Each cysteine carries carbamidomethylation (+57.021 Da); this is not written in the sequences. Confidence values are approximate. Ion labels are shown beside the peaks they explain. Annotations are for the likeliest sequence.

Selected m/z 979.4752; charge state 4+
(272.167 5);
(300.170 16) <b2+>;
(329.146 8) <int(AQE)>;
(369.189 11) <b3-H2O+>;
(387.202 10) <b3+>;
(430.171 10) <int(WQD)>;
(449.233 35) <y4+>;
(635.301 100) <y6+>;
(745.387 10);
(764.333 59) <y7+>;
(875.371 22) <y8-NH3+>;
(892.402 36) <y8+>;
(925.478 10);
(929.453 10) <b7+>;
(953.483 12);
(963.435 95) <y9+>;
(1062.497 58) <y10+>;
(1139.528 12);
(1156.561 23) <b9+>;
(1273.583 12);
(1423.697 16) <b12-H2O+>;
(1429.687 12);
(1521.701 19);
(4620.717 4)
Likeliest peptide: LWSIWQDLNPTSFM[+15.9949]TPRPAPYSTFVAQEGESQSK
Estimated probability: 90%
Mods: oxidation on M14
Mass error: +2.4 ppm
Bonds covered: 10 of 33
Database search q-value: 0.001
Protein: tyrosinase (SMACR_01459, A0A8S8ZTB1)
Observed mass: 3913.872 Da

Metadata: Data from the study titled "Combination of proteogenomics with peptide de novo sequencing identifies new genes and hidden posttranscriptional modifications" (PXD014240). The sample was prepared from Sordaria macrospora. Conditions of this sample: strain: R19027 (wild type); genotype: wild type; genome: PRJNA391581; material: mycelium; time: 7 days; medium: BMM liquid medium; method: trypsin digestion, pH 8. Digestion of the proteins employed trypsin.